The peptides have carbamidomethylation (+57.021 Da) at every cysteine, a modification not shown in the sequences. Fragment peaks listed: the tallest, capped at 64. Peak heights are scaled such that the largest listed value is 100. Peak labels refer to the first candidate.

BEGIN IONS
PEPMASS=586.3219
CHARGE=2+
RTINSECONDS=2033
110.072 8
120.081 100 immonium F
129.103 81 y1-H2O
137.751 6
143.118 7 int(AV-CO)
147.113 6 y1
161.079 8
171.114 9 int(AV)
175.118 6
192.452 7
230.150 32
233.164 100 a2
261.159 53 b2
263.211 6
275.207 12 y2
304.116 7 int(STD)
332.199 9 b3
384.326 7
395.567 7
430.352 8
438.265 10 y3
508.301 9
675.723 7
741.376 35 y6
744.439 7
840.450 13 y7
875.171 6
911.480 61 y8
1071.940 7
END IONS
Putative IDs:
- FLAVSTDYKK (prob. 99%)
Modifications: none; Calculated mass: 1170.6285 Da; Precursor mass error: +0.7 ppm; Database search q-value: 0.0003; Stretches of unproven order: F1-L2, S5-D7

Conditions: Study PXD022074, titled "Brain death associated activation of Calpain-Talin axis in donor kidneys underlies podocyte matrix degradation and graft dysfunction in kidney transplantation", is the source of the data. Sample species: Homo sapiens. The sample: run type: fraction series; material: kidney cortex biopsy, pooled; fraction: gel slice 23. The protease here was trypsin. The instrument used was Q Exactive HF.